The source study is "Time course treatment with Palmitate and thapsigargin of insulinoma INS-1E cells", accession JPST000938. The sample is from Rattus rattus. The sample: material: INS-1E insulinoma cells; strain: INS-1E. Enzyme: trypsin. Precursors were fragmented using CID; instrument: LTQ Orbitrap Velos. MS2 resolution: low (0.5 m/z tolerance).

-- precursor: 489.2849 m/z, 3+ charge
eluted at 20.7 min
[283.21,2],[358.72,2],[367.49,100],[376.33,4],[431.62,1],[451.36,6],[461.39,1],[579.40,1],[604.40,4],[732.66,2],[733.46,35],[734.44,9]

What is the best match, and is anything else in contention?
[iTRAQ8plex]-DALEPGQK[iTRAQ8plex]
Probability: 0.99

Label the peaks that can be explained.
367.49 (y_4++ or b_4++), 451.36 (y_1+), 579.40 (y_2+), 604.40 (b_3+), 733.46 (y_4+ or b_4+)